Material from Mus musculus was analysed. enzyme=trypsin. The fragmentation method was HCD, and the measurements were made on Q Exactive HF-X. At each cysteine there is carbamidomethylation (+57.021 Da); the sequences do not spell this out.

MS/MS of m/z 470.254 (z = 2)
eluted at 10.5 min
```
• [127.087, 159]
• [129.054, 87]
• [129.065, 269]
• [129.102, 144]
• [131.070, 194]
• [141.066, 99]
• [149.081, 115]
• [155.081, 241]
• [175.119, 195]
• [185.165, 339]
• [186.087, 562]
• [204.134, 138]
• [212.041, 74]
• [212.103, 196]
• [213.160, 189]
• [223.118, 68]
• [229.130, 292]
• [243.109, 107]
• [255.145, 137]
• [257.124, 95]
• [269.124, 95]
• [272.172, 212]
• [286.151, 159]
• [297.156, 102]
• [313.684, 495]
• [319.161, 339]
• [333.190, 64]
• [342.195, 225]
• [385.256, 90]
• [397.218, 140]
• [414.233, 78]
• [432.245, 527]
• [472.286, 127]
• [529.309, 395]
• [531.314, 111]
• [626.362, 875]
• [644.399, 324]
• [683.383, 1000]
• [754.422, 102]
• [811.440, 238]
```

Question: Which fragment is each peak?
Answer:
y1: 175.119
y2: 272.172
y3: 385.256
y4: 472.286
y5: 529.309
y6: 626.362
y6^2+: 313.684
y7: 683.383
y7^2+: 342.195
y8: 754.422
y9: 811.440
b2: 129.065
b3: 186.087
b4: 257.124
y2-NH3: 255.145
y7-H2O^2+: 333.190
y9-H2O^2+: 397.218
a4: 229.130
int(GP-CO): 127.087
int(GP): 155.081
int(GPG): 212.103

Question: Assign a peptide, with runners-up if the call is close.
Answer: GAGAGPGSLPR - 99%